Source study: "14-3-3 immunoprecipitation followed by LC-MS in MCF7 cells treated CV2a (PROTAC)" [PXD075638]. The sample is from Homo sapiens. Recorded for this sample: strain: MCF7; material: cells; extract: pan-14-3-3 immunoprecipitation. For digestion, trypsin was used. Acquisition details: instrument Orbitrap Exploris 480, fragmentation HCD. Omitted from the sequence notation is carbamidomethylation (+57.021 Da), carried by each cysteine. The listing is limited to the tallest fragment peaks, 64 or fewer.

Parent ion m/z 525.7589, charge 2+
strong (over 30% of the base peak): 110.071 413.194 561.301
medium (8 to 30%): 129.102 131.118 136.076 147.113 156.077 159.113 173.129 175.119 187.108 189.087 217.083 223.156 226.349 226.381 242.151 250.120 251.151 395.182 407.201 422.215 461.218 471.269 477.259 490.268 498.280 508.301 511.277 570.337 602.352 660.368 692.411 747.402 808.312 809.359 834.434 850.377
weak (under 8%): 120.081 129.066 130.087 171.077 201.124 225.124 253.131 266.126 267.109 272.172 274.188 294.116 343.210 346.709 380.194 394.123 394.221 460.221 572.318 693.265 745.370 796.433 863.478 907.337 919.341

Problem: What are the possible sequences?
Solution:
  TDSSVASEVR - 0.99

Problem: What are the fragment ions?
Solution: 175.119 -> y1 | 274.188 -> y2 | 490.268 -> y4 | 561.301 -> y5 | 660.368 -> y6 | 747.402 -> y7 | 834.434 -> y8 | 217.083 -> b2 | 189.087 -> a2